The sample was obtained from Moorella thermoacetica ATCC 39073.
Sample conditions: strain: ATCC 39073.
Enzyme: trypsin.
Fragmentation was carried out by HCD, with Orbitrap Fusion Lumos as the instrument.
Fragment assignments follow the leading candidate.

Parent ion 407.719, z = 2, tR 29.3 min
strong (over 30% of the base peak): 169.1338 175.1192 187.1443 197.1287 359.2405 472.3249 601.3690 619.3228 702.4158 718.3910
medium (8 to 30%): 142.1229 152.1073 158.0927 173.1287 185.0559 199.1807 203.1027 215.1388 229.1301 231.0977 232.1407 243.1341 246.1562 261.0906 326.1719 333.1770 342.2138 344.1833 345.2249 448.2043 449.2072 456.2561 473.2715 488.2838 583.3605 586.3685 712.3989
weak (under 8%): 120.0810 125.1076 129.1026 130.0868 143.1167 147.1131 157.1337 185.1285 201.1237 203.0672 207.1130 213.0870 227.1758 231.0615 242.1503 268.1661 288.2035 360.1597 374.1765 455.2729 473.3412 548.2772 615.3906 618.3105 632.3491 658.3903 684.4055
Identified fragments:
y1 147.11
y3 333.18
y4 448.20
y6 618.31
b2 197.13
b3 268.17
y1-H2O 129.10
y1-NH3 130.09
a2 169.13
Assignment: PVAVDGEK
Reliability: 50%
Other candidates: none found
Measured neutral mass: 813.423 Da